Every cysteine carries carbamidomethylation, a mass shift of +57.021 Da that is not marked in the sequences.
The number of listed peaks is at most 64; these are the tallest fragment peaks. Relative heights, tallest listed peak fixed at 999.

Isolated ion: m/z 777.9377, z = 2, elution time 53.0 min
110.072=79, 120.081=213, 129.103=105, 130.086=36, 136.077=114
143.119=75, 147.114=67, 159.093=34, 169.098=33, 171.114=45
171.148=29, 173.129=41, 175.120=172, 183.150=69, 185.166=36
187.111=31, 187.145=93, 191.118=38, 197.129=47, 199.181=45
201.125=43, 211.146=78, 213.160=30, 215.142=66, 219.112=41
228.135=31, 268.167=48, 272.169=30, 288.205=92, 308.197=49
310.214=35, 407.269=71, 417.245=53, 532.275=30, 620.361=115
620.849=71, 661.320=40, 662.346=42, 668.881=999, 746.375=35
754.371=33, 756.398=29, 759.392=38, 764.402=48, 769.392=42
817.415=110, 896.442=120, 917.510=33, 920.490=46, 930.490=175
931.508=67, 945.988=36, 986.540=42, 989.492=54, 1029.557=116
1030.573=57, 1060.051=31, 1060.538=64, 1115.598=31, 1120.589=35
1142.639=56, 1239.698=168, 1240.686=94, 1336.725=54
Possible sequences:
  FAPPLVIK[Formyl]EDELR: very likely
Modifications: formylation on K8
Chemical formula: C72H115N17O21
Intensity explained: 58%
Backbone bonds with an ion: 11 of 12
Taxon: Homo sapiens
Precursor neutral mass: 1553.861 Da
Residues whose order the peaks leave open: F1-A2
Peak identities:
120.081 immonium F
169.098 int. AP
175.120 y1
183.150 int. PL-28
185.166 int. LV-28
191.118 a2
211.146 int. PL
213.160 int. LV
219.112 b2
288.205 y2
308.197 int. PPL
310.214 int. PLV
407.269 int. PPLV
417.245 y3
532.275 y4
620.361 y10^2
661.320 y5
668.881 y11^2
817.415 y6
930.490 y7
1029.557 y8
1120.589 b10-18
1142.639 y9
1239.698 y10
1336.725 y11

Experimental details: Source organism: Homo sapiens. Experimental condition: material: kidney biopsy, formalin-fixed paraffin-embedded; clinical group: focal segmental glomerulosclerosis (children). The enzyme used for digestion was trypsin. Run on Q Exactive HF, fragmented with HCD.